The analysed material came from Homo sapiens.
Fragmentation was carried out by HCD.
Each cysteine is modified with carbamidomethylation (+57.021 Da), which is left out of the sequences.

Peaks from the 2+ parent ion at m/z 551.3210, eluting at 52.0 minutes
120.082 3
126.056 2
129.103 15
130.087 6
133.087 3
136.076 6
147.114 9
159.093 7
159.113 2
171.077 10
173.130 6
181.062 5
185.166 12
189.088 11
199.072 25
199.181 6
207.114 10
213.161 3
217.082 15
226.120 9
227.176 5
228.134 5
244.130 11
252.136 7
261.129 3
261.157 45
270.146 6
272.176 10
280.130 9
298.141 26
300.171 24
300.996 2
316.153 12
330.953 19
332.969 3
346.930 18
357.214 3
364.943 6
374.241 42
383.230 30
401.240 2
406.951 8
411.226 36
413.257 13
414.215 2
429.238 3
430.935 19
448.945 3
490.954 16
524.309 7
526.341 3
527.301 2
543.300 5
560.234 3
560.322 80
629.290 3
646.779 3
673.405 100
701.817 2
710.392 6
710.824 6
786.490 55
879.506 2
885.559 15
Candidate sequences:
  ESVILWLNK | 99%
Calculated mass: 1100.6230 Da
Precursor error: +4.0 ppm
Intensity explained: 73%
Cleavages seen: 7 of 8
Protein: Follicle-stimulating hormone receptor (FSHR, P23945)
Protein positions: 171-179
Fragment assignments: 129.103 y1-H2O | 130.087 y1-NH3 | 147.114 y1 | 159.093 immonium W | 185.166 int. VI-CO | 189.088 a2 | 199.072 b2-H2O | 199.181 int. IL-CO | 213.161 int. VI | 217.082 b2 | 227.176 int. IL | 228.134 int. LN | 244.130 y2-NH3 | 261.157 y2 | 272.176 int. LW-CO | 298.141 b3-H2O | 300.171 int. LW | 316.153 b3 | 357.214 y3-NH3 | 374.241 y3 | 401.240 a4 | 411.226 b4-H2O | 413.257 int. ILW | 414.215 int. WLN | 429.238 b4 | 524.309 b5-H2O | 526.341 int. ILWL | 527.301 int. LWLN | 543.300 y4-NH3 | 560.322 y4 | 673.405 y5 | 710.392 b6-H2O | 786.490 y6 | 885.559 y7